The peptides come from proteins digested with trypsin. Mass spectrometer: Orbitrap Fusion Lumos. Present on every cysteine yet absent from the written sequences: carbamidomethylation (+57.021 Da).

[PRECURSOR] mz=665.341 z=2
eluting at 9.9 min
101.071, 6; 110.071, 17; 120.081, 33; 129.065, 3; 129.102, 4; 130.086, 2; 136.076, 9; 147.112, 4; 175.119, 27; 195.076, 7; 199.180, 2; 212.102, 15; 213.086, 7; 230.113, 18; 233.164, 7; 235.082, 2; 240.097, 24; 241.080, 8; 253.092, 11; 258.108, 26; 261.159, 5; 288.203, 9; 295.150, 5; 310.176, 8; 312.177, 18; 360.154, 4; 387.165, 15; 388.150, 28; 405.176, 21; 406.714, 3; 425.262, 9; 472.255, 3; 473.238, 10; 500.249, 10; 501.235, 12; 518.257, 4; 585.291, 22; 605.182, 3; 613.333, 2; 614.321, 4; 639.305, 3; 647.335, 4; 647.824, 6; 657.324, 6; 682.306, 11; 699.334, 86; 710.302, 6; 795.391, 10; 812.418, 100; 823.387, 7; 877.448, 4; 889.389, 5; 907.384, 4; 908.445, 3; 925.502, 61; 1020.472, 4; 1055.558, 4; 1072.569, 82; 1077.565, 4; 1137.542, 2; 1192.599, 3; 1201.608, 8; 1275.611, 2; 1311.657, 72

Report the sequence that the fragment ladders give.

The precursor ion at m/z 665.341 carries charge 2+, so its neutral mass is 1328.667 Da.

Starting from water plus a proton (19.018), the y series reads from the C-terminus:
y1 175.119: +156.101 = R
y2 312.177: +137.058 = H
y3 425.262: +113.085 = L/I
y4 585.291: +160.029 = C(+57.02)
y5 699.334: +114.043 = N
y6 812.418: +113.084 = L/I
y7 925.502: +113.084 = L/I
y8 1072.569: +147.067 = F
y9 1201.608: +129.039 = E
From the last y ion to the whole peptide (MH+): 128.07 = Q

The b ions, taken from the N-terminus, build up from a proton (1.007):
b2 258.108: +257.101 = a gap, perhaps A + W, or C(+57.02) + P, or E + Q
b3 405.176: +147.068 = F
b4 518.257: +113.081 = L/I

The matched peptide reads QEFLLNCLHR and has a calculated mass of 1328.666 Da. Telling L from I takes more than these masses.

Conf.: 0.99
Assigned peaks: a1 at 101.071 | imm H at 110.071 | imm F at 120.081 | y1 at 175.119 | a2 at 230.113 | int. FL-CO at 233.164 | b2-H2O at 240.097 | b2-NH3 at 241.080 | b2 at 258.108 | int. FL at 261.159 | y2-NH3 at 295.150 | y2 at 312.177 | b3-H2O at 387.165 | b3-NH3 at 388.150 | b3 at 405.176 | y6^2 at 406.714 | y3 at 425.262 | b4-H2O at 500.249 | b4-NH3 at 501.235 | b4 at 518.257 | y4 at 585.291 | b5-H2O at 613.333 | b5-NH3 at 614.321 | y5-NH3 at 682.306 | y5 at 699.334 | y6-NH3 at 795.391 | y6 at 812.418 | y7 at 925.502 | y8 at 1072.569 | b9-H2O at 1137.542 | y9 at 1201.608